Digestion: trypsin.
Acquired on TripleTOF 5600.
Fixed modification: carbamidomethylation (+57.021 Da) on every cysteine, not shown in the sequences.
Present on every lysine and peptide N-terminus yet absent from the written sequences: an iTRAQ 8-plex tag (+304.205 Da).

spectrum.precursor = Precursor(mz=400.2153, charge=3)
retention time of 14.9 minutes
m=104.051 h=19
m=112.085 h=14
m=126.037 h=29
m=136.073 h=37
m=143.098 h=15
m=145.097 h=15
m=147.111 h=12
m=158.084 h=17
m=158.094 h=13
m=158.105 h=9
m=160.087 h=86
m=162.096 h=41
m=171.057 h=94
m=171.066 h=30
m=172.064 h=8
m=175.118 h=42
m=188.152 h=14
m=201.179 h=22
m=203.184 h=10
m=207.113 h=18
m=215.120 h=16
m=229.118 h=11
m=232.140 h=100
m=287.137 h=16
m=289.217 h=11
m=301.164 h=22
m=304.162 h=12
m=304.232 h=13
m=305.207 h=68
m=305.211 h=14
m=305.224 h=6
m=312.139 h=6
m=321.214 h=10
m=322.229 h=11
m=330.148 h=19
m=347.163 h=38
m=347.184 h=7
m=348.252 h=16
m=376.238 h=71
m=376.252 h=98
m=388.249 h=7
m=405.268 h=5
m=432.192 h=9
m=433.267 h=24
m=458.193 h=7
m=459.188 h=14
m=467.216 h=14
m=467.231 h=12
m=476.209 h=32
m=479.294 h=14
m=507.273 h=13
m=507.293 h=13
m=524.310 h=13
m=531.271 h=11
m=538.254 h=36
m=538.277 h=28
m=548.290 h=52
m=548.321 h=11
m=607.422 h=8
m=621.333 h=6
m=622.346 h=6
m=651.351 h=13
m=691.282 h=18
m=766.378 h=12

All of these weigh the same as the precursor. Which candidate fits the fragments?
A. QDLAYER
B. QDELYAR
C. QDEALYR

A, i.e. QDLAYER. b and y ions matched to peaks: 8 for A, 5 for B and 5 for C.

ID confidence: 0.99
Matched peaks: {"112.085": "Imm-R-NH3", "136.073": "Imm-Y", "158.094": "y1-NH3", "175.118": "y1", "287.137": "y2-NH3", "304.162": "y2", "305.211": "tag ion", "433.267": "b1", "467.231": "y3", "531.271": "b2-NH3", "538.254": "y4", "548.290": "b2", "651.351": "y5", "766.378": "y6"}